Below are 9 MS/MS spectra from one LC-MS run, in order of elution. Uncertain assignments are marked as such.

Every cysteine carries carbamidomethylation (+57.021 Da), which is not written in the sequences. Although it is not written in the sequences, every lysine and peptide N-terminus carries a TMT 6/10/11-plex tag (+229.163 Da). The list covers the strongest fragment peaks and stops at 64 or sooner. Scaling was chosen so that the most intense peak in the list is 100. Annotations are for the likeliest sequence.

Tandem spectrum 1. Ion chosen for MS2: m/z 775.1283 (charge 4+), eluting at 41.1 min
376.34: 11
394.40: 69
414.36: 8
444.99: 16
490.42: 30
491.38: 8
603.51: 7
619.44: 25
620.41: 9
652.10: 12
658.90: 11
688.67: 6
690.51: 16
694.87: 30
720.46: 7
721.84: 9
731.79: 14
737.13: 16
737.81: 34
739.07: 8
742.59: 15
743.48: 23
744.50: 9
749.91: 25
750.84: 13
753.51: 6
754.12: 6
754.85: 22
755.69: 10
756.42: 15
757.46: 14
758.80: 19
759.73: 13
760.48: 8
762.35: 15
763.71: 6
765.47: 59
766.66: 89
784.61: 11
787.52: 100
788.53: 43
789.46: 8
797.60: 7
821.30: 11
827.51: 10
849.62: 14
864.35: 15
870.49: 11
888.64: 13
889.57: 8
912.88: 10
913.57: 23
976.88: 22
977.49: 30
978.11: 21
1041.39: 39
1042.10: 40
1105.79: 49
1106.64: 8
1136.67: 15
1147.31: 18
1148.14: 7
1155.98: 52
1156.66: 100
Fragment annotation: 376.34: y1 +K, 490.42: y2 +N, 619.44: y3 +E, 690.51: y4 +A, 787.52: y5 +P, 394.40: y5^2, 888.64: y6 +T, 444.99: y6^2, 765.47: y11^2, 849.62: b12^2, 913.57: b13^2 +Q, 1041.39: b15^2 +QQ, 1105.79: b16^2 +Q, 1155.98: b17^2 +T, 1147.31: b17-H2O^2, 870.49: y6-H2O or y13-H2O^2, 977.49: b6 or b14^2, 491.38: y2 isotope, 620.41: y3 isotope, 788.53: y5 isotope, 889.57: y6 isotope
Best candidate: M[+15.9949]Q[+0.9840]VDQEEPHVEEQQQQTPAENK
Match confidence: low, 45%
Runners-up: M[+15.9949]QVDQ[+0.9840]EEPHVEEQQQQTPAENK (low, 40%)
The fragments leave the site open.

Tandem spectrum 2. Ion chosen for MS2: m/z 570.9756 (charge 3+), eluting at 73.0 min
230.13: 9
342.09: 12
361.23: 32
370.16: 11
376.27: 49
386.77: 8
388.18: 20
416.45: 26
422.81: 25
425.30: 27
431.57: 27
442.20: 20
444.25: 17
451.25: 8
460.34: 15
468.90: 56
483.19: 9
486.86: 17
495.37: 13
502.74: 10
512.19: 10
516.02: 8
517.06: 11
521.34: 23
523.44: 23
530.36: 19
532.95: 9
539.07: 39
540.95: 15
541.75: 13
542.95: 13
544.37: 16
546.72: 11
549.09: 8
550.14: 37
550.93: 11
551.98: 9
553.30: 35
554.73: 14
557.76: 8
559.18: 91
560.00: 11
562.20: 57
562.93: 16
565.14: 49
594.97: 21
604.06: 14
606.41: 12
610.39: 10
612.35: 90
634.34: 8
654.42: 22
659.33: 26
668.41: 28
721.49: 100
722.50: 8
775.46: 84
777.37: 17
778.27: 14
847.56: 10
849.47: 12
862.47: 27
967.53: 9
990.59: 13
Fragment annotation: 376.27: y1 +K, 523.44: y2 +F, 606.41: y3 +T[-18.0106], 721.49: y4 +D, 361.23: y4^2, 849.47: y5 +Q, 425.30: y5^2, 468.90: y6^2 +S, 550.14: y7^2 +Y, 634.34: y9^2 +PA, 444.25: b2 +DV, 612.35: b4 +PA, 775.46: b5 +Y, 388.18: b5^2, 862.47: b6 +S, 990.59: b7 +Q, 553.30: b8^2 +D, 594.97: b9^2 +T[-18.0106], 668.41: b10^2 +F, 565.14: parent-H2O^3, 722.50: y4 isotope
Best candidate: DVPAYSQDT[-18.0106]FK
Match confidence: moderate, 80%
Runners-up: DVPAYSQD[-18.0106]TFK (very low, 10%)
The fragments leave the site open.

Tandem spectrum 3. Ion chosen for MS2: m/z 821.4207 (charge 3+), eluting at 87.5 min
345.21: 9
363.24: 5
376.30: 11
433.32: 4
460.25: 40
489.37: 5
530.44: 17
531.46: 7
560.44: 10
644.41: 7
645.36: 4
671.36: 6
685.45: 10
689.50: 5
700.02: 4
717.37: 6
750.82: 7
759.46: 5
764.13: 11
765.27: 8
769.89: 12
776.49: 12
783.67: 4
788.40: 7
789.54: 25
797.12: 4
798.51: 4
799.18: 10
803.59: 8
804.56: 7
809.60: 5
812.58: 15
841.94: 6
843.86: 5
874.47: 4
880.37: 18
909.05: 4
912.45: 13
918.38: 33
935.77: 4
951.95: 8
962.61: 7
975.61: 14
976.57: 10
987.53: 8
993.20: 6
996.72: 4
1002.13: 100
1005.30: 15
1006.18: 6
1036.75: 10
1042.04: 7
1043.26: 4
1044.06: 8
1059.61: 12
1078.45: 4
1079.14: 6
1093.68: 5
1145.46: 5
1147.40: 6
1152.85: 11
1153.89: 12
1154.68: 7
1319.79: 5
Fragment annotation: 376.30: y1 +K, 489.37: y2 +I, 560.44: y3 +A, 689.50: y4 +E, 776.49: y5 +S, 962.61: y6 +W, 1093.68: y7 +M, 1319.79: y9 +PE, 1002.13: y16^2, 1059.61: y17^2 +N[+0.9840], 345.21: b1 +D, 460.25: b2 +N[+0.9840], 717.37: b4 +TR, 685.45: b11^2, 750.82: b12^2 +M, 843.86: b13^2 +W, 987.53: b16^2 +SEA, 1044.06: b17^2 +I, 671.36: y4-H2O, 759.46: y5-NH3
Best candidate: DN[+0.9840]TRPGANSPEMWSEAIK
Match confidence: high, 85%
Runners-up: none in contention

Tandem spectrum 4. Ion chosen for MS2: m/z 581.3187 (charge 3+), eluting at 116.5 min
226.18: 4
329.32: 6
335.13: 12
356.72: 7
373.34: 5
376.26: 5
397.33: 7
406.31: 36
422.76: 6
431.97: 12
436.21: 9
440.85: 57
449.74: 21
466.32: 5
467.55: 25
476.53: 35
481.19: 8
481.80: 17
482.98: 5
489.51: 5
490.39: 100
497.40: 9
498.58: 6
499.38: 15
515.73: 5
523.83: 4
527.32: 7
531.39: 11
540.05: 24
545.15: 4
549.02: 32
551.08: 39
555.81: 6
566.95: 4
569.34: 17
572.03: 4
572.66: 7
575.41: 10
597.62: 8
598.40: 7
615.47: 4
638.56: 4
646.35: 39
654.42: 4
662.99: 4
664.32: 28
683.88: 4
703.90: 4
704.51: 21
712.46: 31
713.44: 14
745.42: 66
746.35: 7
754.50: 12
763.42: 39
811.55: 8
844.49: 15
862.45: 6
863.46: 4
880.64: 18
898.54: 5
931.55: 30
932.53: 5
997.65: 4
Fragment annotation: none
Best candidate: no reliable match

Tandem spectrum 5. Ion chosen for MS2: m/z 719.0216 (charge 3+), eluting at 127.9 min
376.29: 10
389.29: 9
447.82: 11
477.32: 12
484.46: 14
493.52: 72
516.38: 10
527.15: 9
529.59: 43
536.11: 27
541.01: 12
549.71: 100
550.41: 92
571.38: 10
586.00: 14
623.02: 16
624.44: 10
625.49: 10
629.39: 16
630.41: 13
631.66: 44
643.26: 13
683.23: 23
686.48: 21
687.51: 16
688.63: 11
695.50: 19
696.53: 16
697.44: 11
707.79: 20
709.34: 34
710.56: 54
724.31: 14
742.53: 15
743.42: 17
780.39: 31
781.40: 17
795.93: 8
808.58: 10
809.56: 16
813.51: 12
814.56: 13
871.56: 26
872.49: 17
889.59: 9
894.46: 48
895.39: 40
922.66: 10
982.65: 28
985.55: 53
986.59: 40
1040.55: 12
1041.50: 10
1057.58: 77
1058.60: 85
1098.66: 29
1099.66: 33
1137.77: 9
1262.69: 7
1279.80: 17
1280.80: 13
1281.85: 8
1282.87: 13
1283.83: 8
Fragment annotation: 389.29: y3 +TLR, 709.34: y5 +CC, 780.39: y6 +A, 894.46: y7 +N, 447.82: y7^2, 1057.58: y8 +Y, 529.59: y8^2, 586.00: y9^2 +I, 571.38: b3 +LS[+27.9949]L, 686.48: b4 +D, 743.42: b5 +G, 871.56: b6 +Q, 985.55: b7 +N, 1098.66: b8 +I, 549.71: b8^2, 631.66: b9^2 +Y, 541.01: b8-H2O^2, 781.40: y6 isotope, 872.49: b6 isotope, 986.59: b7 isotope
Best candidate: LS[+27.9949]LDGQNIYNACCTLR
Match confidence: high, 85%
Runners-up: none in contention

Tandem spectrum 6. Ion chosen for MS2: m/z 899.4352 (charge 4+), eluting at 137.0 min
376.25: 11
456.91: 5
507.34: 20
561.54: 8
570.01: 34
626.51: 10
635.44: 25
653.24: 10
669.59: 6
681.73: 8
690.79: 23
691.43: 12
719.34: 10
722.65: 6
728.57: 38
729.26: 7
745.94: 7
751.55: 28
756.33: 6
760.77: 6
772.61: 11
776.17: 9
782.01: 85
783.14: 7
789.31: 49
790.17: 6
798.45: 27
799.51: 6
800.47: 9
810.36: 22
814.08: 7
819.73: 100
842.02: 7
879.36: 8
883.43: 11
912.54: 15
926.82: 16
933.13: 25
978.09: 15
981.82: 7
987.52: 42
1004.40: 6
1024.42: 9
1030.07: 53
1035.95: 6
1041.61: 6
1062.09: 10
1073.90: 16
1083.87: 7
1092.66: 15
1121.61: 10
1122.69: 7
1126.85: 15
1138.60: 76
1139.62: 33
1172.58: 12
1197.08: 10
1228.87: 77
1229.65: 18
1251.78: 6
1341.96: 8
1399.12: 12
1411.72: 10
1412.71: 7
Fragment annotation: 376.25: y1 +K, 507.34: y2 +M, 635.44: y3 +Q, 798.45: y4 +Y, 1041.61: y6 +EN, 1138.60: y7 +P, 570.01: y7^2, 1251.78: y8 +L, 626.51: y8^2, 1411.72: y9 +C, 842.02: b12^2, 1035.95: b15^2 +CN[+0.9840]L, 1092.66: b16^2 +L, 1172.58: b17^2 +C, 782.01: b17^3, 1228.87: b18^2 +L, 1399.12: b21^2 +PEN, 987.52: b22^3 +Y, 1030.07: b23^3 +Q, 1073.90: b24^3 +M, 1121.61: y7-NH3, 819.73: b18^3 or y11^2, 912.54: y5 or b6, 1341.96: b20^2 or y19^2, 799.51: y4 isotope, 1122.69: y7-NH3 isotope, 1139.62: y7 isotope, 1412.71: y9 isotope
Best candidate: NARPEDLMNM[+15.9949]QHCN[+0.9840]LLCLPENYQMK
Match confidence: low, 40%
Runners-up: NARPEDLMN[+0.9840]M[+15.9949]QHCNLLCLPENYQMK (very low, 20%); N[+0.9840]ARPEDLMNM[+15.9949]QHCNLLCLPENYQMK (very low, 10%); N[+0.9840]ARPEDLM[+15.9949]NMQHCNLLCLPENYQMK (very low, 10%)
The fragments leave the site open.

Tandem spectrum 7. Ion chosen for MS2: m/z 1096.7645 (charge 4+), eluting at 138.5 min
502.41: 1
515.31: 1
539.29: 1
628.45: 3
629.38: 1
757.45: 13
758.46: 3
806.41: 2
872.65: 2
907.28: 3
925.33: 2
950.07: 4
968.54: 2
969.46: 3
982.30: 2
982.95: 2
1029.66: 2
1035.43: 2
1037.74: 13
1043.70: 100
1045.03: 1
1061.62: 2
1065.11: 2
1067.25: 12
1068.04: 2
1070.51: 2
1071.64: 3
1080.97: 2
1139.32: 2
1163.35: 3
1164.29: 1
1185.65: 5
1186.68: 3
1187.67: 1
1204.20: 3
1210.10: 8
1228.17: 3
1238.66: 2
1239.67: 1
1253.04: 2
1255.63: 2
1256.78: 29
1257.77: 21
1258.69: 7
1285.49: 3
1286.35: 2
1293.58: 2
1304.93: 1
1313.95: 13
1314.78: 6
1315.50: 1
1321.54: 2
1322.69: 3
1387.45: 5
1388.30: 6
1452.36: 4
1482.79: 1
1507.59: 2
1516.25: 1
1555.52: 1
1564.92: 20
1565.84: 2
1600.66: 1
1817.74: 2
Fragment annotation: 950.07: y12^2, 1228.17: y17^2, 1313.95: y19^2 +GD, 1452.36: y21^2 +EM[+15.9949], 1564.92: y23^2 +PQ, 1043.70: y23^3, 1067.25: y24^3 +A, 1210.10: y28^3, 1253.04: y29^3 +E, 628.45: b4, 757.45: b5 +E, 969.46: b7 +PD, 1185.65: b9 +TD, 1256.78: b10 +A, 1037.74: y23-H2O^3, 1238.66: b10-H2O, 629.38: b4 isotope, 758.46: b5 isotope, 1186.68: b9 isotope, 1239.67: b10-H2O isotope, 1257.77: b10 isotope
Best candidate: EGVIEPDTDAPQEM[+15.9949]GDENAEITEEMMDQAN[+0.9840]DKK
Match confidence: low, 40%
Runners-up: EGVIEPDTDAPQEM[+15.9949]GDEN[+0.9840]AEITEEMMDQANDKK (very low, 25%); EGVIEPDTDAPQEM[+15.9949]GDENAEITEEMMDQ[+0.9840]ANDKK (very low, 15%)
The fragments leave the site open.

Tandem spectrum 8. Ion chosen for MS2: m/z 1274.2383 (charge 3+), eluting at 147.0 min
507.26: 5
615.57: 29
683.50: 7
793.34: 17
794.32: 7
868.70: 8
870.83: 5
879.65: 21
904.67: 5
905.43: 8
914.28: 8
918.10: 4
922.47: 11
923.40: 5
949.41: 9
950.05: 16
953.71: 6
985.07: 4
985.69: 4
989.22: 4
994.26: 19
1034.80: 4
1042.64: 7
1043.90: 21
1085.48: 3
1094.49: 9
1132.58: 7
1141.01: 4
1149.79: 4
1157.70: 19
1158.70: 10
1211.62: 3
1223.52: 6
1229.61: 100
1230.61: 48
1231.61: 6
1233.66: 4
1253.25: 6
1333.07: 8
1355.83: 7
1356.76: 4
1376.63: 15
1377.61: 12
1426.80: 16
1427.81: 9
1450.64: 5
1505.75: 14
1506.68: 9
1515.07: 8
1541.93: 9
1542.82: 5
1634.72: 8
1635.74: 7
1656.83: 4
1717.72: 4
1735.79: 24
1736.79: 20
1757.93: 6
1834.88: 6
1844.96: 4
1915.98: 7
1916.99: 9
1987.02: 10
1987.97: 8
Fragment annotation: 793.34: y7, 922.47: y8 +E, 1132.58: y10 +PL, 1229.61: y11 +P, 615.57: y11^2, 1376.63: y12 +M[+15.9949], 1505.75: y13 +E, 1634.72: y14 +E, 1735.79: y15 +T, 1834.88: y16 +V, 918.10: y16^2, 953.71: y17^2 +A, 989.22: y18^2 +A, 1233.66: y23^2, 683.50: b5, 1042.64: b8 +DED, 1157.70: b9 +D, 1355.83: b11 +PT, 1426.80: b12 +A, 1541.93: b13 +D, 1656.83: b14 +D, 1757.93: b15 +T, 879.65: b15^2, 1844.96: b16 +S, 1915.98: b17 +A, 1987.02: b18 +A, 994.26: b18^2, 1043.90: b19^2 +V, 1094.49: b20^2 +T, 1515.07: b27^2, 905.43: y8-NH3, 1211.62: y11-H2O, 1717.72: y15-H2O, 949.41: b17-H2O^2, 985.07: b18-H2O^2, 1034.80: b19-H2O^2, 1149.79: b21-H2O^2, 794.32: y7 isotope, 923.40: y8 isotope, 1230.61: y11 isotope, 1356.76: b11 isotope, 1377.61: y12 isotope, 1427.81: b12 isotope, 1506.68: y13 isotope, 1542.82: b13 isotope, 1635.74: y14 isotope, 1736.79: y15 isotope, 1916.99: b17 isotope, 1987.97: b18 isotope
Best candidate: LGLGIDEDDPTADDTSAAVTEEM[+15.9949]PPLEGDDDTS[+27.9949]R
Match confidence: low, 45%
Runners-up: LGLGIDEDDPTADDTSAAVTEEM[+15.9949]PPLEGDDDT[+27.9949]SR (low, 40%)
The fragments leave the site open.

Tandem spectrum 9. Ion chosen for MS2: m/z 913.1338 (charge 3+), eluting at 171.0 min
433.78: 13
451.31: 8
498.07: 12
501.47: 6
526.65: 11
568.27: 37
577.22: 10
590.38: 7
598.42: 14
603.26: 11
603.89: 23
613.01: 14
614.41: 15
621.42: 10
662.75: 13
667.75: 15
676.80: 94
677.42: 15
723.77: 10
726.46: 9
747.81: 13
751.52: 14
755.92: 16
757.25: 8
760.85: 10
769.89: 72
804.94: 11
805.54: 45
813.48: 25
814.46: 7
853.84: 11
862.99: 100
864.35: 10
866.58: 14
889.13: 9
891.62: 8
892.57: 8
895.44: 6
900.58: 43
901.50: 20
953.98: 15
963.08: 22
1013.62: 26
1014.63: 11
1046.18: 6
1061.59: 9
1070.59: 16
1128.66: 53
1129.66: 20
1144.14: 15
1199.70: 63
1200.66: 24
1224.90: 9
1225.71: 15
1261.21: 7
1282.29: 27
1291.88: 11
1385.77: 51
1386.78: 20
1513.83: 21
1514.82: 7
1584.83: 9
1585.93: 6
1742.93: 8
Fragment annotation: 451.31: y3 +YLR, 598.42: y4 +F, 726.46: y5 +Q, 813.48: y6 +S, 900.58: y7 +S, 1013.62: y8 +L, 1128.66: y9 +D, 1199.70: y10 +A, 1385.77: y11 +W, 1513.83: y12 +Q, 757.25: y12^2, 1584.83: y13 +A, 1742.93: y15 +GT, 501.47: b3 +AVT, 614.41: b4 +L, 751.52: b5 +H, 866.58: b6 +D, 433.78: b6^2, 613.01: b10^2, 676.80: b11^2 +Q, 769.89: b12^2 +W, 805.54: b13^2 +A, 862.99: b14^2 +D, 963.08: b16^2 +LS, 1070.59: b18^2 +SQ, 1144.14: b19^2 +F, 1225.71: b20^2 +Y, 1282.29: b21^2 +L, 1061.59: b18-H2O^2, 814.46: y6 isotope, 901.50: y7 isotope, 1014.63: y8 isotope, 1129.66: y9 isotope, 1200.66: y10 isotope, 1386.78: y11 isotope, 1514.82: y12 isotope, 1585.93: y13 isotope
Best candidate: AVTLHDQ[+0.9840]GTAQWADLSSQFYLR
Match confidence: very high, 98%
Runners-up: none in contention

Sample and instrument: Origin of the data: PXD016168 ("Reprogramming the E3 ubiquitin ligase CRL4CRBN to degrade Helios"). Biological source: Homo sapiens. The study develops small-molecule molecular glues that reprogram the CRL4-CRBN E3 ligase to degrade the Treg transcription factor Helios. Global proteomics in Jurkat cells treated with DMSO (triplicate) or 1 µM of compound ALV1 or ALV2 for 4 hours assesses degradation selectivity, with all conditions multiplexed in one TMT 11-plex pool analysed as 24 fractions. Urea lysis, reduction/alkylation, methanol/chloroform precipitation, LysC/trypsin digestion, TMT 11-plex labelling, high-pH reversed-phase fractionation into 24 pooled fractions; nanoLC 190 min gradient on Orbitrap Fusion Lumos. Recorded for this sample: run type: fraction series; strain: Jurkat; material: cells; health: T-cell acute lymphoblastic leukemia cell line; time: 4 hours; tmt channels: vehicle (DMSO) x3, ALV1 1 µM, ALV2 1 µM; fraction: 11. The digest was prepared with trypsin. Fragmentation by CID; spectra measured on Orbitrap Fusion Lumos. MS2 resolution: low (0.5 m/z tolerance).